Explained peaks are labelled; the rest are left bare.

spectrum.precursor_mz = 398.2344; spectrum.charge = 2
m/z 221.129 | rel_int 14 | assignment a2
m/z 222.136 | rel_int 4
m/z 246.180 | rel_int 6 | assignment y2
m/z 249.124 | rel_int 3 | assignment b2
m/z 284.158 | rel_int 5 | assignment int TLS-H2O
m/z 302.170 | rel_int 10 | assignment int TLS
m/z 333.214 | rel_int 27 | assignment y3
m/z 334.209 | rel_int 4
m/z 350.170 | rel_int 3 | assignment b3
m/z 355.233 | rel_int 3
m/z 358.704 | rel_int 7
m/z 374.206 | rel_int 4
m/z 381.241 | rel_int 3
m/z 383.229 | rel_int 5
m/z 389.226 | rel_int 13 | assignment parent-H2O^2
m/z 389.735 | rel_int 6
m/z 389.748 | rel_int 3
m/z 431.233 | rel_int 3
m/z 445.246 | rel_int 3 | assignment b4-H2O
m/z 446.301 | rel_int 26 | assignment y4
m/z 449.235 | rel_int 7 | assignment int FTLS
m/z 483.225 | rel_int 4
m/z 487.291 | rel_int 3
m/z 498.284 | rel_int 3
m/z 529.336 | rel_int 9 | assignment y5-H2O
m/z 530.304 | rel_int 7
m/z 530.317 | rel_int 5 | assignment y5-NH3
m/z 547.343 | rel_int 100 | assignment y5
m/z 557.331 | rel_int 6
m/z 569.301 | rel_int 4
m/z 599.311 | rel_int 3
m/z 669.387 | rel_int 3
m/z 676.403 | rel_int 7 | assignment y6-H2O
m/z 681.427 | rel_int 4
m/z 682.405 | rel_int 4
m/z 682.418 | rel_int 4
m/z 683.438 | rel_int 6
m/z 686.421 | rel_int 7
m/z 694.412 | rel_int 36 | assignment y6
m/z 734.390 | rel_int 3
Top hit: TFTLSVK
Confidence: 0.99
Could also be: -
Modifications: none
Chemical formula: C37H62N8O11
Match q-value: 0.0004
Residues whose order the peaks leave open: V6-K7

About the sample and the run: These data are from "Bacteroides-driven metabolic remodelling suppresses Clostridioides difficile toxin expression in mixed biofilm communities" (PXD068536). Source species: Phocaeicola dorei CL02T00C15. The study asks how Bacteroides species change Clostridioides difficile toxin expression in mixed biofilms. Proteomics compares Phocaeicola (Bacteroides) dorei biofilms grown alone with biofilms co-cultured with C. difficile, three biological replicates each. Sample details: strain: CL02T00C15; medium: SAB+ broth. For digestion, trypsin was used. Acquisition was done on timsTOF Pro.